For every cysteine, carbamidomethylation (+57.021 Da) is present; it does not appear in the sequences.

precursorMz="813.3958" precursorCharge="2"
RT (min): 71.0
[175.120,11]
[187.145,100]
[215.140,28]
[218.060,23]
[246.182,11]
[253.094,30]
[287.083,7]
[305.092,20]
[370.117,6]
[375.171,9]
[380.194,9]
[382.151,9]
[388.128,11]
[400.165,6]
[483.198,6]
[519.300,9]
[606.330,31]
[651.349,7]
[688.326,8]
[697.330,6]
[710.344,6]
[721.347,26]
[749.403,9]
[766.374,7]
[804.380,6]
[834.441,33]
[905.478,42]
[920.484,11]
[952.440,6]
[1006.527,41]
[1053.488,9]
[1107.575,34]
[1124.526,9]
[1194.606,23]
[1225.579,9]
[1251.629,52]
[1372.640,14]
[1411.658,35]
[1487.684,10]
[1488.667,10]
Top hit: TLCGSTTALDSCIVK
ID confidence: almost certain
Could also be: none
Modified residues: only the fixed ones
Formula: C66H116N18O25S2
Calculated mass: 1624.7800 Da
Mass error: -1.8 ppm
Explained intensity: 68%
Cleavages seen: 10 of 14
Taxon: Bombyx mori
Measured neutral mass: 1624.777 Da
Assignments: 246.182: y2, 519.300: y4, 606.330: y5, 834.441: y7, 905.478: y8, 1006.527: y9, 1107.575: y10, 1194.606: y11, 1251.629: y12, 1411.658: y13, 215.140: b2, 375.171: b3, 697.330: y13-H2O(2+), 187.145: a2, 218.060: int(CG), 287.083: int(CGS-H2O), 305.092: int(CGS)
Further peaks fit a co-eluting peptide: HDFTATADDELSFR [z=2] - 175.120: y1, 253.094: b2, 400.165: b3, 651.349: y5, 766.374: y6, 952.440: y8, 1053.488: y9, 1124.526: y10, 1225.579: y11, 1372.640: y12

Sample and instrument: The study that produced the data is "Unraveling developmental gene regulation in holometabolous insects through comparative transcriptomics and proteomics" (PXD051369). The origin of the sample is Bombyx mori. Experimental condition: material: whole animal; time: pupa, day 3 post-pupation; stage: pupa. Proteins were proteolysed with trypsin. The fragmentation method was HCD, and the measurements were made on Orbitrap Exploris 480.